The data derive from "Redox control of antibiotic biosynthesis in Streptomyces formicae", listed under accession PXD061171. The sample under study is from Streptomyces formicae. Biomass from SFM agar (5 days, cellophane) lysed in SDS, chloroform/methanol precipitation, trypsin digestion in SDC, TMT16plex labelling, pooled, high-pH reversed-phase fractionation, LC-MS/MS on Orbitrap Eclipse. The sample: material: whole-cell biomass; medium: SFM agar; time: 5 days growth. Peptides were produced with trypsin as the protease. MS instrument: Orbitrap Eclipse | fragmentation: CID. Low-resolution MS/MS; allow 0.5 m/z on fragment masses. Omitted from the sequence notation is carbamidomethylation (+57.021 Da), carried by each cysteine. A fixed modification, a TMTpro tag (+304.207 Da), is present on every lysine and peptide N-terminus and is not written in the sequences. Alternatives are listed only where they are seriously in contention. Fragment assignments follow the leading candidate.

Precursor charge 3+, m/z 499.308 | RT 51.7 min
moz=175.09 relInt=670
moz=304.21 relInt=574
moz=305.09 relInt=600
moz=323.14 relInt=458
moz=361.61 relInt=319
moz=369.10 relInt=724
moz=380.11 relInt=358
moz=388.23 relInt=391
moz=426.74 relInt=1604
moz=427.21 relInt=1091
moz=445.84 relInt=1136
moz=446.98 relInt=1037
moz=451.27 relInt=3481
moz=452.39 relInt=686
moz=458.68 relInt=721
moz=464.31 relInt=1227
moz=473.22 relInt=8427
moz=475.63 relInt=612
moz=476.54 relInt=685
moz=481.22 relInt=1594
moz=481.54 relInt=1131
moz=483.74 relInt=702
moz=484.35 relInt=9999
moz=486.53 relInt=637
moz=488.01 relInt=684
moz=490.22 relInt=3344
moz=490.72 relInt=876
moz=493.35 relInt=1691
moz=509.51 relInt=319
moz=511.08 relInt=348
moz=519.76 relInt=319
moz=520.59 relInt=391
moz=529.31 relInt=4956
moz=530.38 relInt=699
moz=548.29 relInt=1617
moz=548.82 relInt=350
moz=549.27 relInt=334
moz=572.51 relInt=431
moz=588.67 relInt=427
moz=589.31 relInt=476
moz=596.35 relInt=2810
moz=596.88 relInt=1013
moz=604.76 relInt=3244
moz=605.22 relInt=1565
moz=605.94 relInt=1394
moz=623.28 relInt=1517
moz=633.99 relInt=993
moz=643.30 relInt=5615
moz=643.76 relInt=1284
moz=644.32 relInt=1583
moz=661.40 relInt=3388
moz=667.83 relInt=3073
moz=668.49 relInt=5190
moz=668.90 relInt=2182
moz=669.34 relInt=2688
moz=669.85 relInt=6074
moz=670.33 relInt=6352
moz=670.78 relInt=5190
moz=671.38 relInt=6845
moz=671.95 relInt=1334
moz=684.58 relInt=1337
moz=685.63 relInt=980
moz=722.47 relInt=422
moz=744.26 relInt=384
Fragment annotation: [(175.09, "y1"), (529.31, "y5"), (380.11, "y7^2"), (426.74, "b2^2"), (484.35, "b3^2"), (548.29, "b5^2"), (604.76, "b6^2"), (661.40, "b7^2"), (493.35, "precursor-H2O^3"), (530.38, "y5 isotope")]
Best hit: KDDAGLIR (confidence 0.99)
Modifications: only the fixed ones
Chemical formula: C53[13C]14H116N14[15N]4O19
Theoretical neutral mass: 1494.9015 Da
Explained intensity: 23%
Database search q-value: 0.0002
Protein match: Glucanase (KY5_2990c, A0A291Q8X3)
Observed mass: 1494.902 Da
Residues the ladder does not order: A4-G5